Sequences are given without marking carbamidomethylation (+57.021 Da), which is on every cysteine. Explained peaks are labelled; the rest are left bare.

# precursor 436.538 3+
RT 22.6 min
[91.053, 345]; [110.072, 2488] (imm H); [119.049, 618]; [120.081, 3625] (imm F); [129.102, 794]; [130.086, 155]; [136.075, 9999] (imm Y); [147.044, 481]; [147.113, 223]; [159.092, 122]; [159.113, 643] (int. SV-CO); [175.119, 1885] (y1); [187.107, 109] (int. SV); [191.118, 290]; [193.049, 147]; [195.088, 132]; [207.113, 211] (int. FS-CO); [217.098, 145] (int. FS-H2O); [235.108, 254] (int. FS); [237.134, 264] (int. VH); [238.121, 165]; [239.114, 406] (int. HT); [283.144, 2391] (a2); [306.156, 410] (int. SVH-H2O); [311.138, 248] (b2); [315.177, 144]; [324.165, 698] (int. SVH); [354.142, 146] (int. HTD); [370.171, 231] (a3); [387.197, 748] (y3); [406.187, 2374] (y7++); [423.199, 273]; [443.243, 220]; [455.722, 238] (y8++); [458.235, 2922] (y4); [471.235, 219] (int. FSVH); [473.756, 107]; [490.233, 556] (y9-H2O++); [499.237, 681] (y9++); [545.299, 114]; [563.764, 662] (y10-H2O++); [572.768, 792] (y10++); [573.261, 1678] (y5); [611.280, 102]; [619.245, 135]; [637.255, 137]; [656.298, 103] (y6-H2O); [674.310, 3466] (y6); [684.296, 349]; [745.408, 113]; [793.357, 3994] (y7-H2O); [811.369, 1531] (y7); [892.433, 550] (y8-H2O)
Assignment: YFSVHTDAPDR
How sure: confident, 99%
Theoretical neutral mass: 1306.5942 Da
Intensity explained: 90%
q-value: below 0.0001
Protein: Oxysterol-binding protein (SMACR_04218, A0A8S8ZQZ7)
Location: 354-364
Residues whose order the peaks leave open: P9-D10

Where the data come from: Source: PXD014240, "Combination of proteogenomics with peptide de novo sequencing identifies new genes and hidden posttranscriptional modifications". This sample is of Sordaria macrospora origin. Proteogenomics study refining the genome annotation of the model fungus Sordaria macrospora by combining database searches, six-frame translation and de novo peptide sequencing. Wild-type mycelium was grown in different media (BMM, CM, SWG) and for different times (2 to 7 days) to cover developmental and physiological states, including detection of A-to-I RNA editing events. Experimental condition: strain: R19027 (wild type); genotype: wild type; genome: PRJNA391581; material: mycelium; time: 7 days; medium: BMM liquid medium; method: trypsin digestion, pH 8. The proteins had been digested by trypsin.